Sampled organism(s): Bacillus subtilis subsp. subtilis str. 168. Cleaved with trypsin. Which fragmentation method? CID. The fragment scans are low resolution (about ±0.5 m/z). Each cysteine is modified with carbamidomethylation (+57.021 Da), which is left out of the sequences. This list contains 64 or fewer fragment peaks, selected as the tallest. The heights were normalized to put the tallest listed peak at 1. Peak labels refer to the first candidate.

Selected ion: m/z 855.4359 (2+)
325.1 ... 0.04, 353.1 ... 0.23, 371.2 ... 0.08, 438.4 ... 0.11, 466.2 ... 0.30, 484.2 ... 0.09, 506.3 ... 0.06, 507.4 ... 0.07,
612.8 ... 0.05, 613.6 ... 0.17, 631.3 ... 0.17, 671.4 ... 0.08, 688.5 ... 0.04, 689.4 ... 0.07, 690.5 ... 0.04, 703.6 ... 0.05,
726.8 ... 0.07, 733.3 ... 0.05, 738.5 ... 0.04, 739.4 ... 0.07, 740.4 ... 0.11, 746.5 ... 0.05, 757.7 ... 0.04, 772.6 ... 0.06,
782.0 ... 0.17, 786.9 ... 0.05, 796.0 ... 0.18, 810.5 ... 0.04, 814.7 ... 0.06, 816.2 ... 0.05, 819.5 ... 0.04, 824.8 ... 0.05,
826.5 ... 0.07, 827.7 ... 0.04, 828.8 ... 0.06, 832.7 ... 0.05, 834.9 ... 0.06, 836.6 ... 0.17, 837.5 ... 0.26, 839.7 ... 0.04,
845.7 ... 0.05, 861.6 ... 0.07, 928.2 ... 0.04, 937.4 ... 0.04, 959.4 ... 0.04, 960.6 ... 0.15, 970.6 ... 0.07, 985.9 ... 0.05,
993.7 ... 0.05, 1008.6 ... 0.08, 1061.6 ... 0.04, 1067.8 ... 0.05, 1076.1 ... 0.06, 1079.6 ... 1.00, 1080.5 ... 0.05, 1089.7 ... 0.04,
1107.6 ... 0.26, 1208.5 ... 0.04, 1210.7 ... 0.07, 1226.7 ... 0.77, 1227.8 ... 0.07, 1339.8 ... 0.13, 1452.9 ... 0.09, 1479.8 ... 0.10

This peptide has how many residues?
It contains 14 residues.

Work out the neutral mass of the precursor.
1708.857 Da, i.e. (m/z − 1.00728) × 2.

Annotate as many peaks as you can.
{"740.4": "y6", "1079.6": "y9", "1226.7": "y10", "1339.8": "y11", "1452.9": "y12", "371.2": "b3", "484.2": "b4", "631.3": "b5", "970.6": "b8", "796.0": "b13++", "1061.6": "y9-H2O", "782.0": "y13-H2O++", "353.1": "b3-H2O", "466.2": "b4-H2O", "1080.5": "y9 M+1", "1227.8": "y10 M+1"}

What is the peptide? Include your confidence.
1) EQLIFPEIDYDKVT (confidence 99%)

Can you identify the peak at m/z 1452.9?
The signal at m/z 1452.9 is annotated y12: the last 12 residues (LIFPEIDYDKVT), charge 1+.